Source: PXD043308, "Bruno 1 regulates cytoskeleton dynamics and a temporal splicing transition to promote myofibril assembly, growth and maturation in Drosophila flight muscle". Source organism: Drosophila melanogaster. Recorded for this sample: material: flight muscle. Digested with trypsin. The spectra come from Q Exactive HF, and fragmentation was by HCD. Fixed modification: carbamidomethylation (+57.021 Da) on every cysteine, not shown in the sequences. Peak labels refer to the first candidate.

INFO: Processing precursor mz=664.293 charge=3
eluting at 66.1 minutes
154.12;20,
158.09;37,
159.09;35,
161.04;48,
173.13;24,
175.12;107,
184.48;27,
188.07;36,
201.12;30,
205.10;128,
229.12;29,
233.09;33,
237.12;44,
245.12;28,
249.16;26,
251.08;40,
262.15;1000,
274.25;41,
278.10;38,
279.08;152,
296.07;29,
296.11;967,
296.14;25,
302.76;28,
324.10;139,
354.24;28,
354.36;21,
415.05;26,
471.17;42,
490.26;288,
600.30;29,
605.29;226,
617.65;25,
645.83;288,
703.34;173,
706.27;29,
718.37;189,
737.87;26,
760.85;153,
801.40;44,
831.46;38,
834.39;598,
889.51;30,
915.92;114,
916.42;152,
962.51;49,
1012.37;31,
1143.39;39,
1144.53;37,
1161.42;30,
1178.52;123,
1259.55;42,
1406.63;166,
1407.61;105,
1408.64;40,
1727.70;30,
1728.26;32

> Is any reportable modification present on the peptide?
Nope.

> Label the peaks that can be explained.
| m/z | ion |
|---|---|
| 262.15 | y(2) |
| 296.11 | a(2) |
| 834.39 | y(14)++ |
| 490.26 | y(4) |
| 645.83 | y(11)++ |
| 605.29 | y(5) |
| 718.37 | y(6) |
| 703.34 | y(12)++ |
| 760.85 | y(13)++ |
| 916.42 | y(15)++ 13C |
| 324.10 | b(2) |
| 915.92 | y(15)++ |
| 175.12 | y(1) |
| 237.12 | y(4)-NH3++ |
| 471.17 | b(3) |
| 1143.39 | b(9)-NH3 |
| 831.46 | y(7) |
| 158.09 | y(1)-NH3 |
| 201.12 | int. ID-CO |
| 229.12 | int. ID |
| 245.12 | y(2)-NH3 |

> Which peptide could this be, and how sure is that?
CYFDDGRDMLIDLDSR, almost certain, 99%

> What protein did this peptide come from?
Small ribosomal subunit protein mS25 (mRpS25, Q9VY28), residues 79 to 94.

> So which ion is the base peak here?
The ion at m/z 262.15 is y(2), corresponding to the last 2 residues (SR), charge 1+.

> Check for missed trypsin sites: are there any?
The missed-cleavage count is 1, with no cut after R7.

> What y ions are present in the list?
y1, y2, y4, y5, y6, y7, y11, y12, y13, y14 and y15.